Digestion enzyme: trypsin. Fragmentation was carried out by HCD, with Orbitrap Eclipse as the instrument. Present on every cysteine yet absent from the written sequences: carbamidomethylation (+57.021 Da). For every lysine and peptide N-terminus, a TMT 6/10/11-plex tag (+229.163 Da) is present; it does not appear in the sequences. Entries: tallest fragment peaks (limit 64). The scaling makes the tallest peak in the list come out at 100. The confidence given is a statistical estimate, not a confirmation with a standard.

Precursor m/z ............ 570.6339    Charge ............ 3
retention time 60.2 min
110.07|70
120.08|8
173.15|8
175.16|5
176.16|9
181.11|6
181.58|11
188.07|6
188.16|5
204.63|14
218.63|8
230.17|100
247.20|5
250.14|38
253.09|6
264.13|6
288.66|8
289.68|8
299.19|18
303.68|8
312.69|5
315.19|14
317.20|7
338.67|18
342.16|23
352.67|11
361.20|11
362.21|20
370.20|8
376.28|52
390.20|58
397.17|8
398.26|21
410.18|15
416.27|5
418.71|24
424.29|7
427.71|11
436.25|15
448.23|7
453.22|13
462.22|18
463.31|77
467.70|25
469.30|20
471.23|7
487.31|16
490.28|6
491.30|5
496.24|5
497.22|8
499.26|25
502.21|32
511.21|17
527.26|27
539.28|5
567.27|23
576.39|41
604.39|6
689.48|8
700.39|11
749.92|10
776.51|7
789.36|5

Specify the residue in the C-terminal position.
The residue is lysine (K).

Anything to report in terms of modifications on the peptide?
Yes. Reportable: phosphorylation on S1.

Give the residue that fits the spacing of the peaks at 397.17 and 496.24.
Observed difference: 99.07. Matching residue: valine (V). Residue mass: 99.07.

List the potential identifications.
- S(+79.97)VAHDDSLISK | near certain

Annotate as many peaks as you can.
230.17 whole tag, 463.31 y2, 110.07 imm. H, 376.28 y1, 576.39 y3, 502.21 b7-H2O^2, 467.70 b6^2, 418.71 b6-H3PO4^2, 567.27 b3, 398.26 b2-H3PO4, 469.30 b3-H3PO4, 462.22 b7-H3PO4^2, 511.21 b7^2, 410.18 b5^2, 352.67 b4^2, 361.20 b5-H3PO4^2, 689.48 y4, 397.17 b1, 303.68 b4-H3PO4^2, 776.51 y5, 253.09 internal-HD, 539.28 a3, 496.24 b2

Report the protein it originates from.
HECT-type E3 ubiquitin transferase (PF3D7_0704600, C0H4K6), residues 1859 to 1869.

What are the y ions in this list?
y1, y2, y3, y4 and y5.

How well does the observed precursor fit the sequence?
The m/z should be 570.6340 in theory, so the error is -0.2 ppm.